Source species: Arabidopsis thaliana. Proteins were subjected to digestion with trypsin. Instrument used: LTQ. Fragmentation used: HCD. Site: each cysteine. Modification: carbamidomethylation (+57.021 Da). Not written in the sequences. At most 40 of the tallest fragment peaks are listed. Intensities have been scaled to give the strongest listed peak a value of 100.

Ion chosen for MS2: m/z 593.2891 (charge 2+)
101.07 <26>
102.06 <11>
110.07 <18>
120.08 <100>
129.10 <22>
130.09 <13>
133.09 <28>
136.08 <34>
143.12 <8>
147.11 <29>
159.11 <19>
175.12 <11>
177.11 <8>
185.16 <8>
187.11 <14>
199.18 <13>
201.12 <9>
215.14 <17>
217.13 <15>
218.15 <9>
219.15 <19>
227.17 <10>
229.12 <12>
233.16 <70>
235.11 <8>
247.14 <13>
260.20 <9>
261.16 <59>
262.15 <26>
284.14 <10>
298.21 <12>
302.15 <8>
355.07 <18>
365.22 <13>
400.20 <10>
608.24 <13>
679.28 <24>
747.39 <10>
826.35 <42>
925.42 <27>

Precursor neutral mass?
With 1.00728 as the proton mass, (m/z − 1.00728) × 2 = 1184.564 Da.

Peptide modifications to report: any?
No.

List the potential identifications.
FLVFACADSR
Confidence in the match: 99%

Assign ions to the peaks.
175.12: y1 | 262.15: y2 | 608.24: y5 | 679.28: y6 | 826.35: y7 | 925.42: y8 | 261.16: b2 | 233.16: a2 | 219.15: VF-CO internal | 247.14: VF internal | 120.08: F immonium

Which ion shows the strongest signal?
The signal at m/z 120.08 is annotated F immonium: the immonium ion of phenylalanine.

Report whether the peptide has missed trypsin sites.
No site was missed.

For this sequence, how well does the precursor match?
Compared with the calculated m/z (593.2897), the error amounts to -1.0 ppm.

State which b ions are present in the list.
b2.